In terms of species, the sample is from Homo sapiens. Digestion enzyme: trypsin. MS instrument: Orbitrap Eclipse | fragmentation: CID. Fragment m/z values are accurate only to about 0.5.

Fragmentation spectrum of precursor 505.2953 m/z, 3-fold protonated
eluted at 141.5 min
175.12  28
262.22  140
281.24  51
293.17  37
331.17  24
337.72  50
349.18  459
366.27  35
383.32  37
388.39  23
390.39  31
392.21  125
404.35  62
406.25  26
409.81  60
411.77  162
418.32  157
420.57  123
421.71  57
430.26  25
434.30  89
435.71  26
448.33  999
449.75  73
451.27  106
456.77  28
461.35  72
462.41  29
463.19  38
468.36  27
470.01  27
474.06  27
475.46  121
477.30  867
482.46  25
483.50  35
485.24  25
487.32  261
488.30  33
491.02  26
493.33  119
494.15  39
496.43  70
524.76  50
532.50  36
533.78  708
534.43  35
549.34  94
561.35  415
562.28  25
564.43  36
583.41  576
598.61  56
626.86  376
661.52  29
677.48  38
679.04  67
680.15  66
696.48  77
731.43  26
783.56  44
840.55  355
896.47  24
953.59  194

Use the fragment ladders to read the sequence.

In neutral form, the 3+ precursor at m/z 505.2953 has a mass of 1512.864 Da.

Reading from the C-terminal end, the y series starts at water plus a proton (19.018):
y1 175.12: +156.10 = R
y2 262.22: +87.10 = S
y3 349.18: +86.96 = S
y4 448.33: +99.15 = V
y5 561.35: +113.02 = L/I
y7 731.43: +170.08 = maybe A + V, or G + L/I; order not shown
Final y -> MH+: 782.44 = a gap that this step does not resolve

From the N-terminus, the b series, with one proton (1.007) as its origin:
b1 418.32: +417.31 = L/I with the terminal +304.21
b2 549.34: +131.02 = M
b3 696.48: +147.14 = F
b4 783.56: +87.08 = S
b5 840.55: +56.99 = G
b6 953.59: +113.04 = L/I

So the match is (+304.21)-LMFSGLLVSSR, and its mass works out to 1512.866 Da. The ladders do not distinguish L from I.

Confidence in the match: near certain, 99%
Fragment annotation: 175.12 [y1] | 262.22 [y2] | 349.18 [y3] | 448.33 [y4] | 561.35 [y5] | 281.24 [y5++] | 337.72 [y6++] | 731.43 [y7] | 366.27 [y7++] | 409.81 [y8++] | 483.50 [y9++] | 418.32 [b1] | 549.34 [b2] | 696.48 [b3] | 783.56 [b4] | 392.21 [b4++] | 840.55 [b5] | 420.57 [b5++] | 953.59 [b6] | 477.30 [b6++] | 533.78 [b7++] | 583.41 [b8++] | 626.86 [b9++] | 331.17 [y3-H2O] | 430.26 [y4-H2O] | 411.77 [b5-H2O++] | 390.39 [a1] | 562.28 [y5 13C]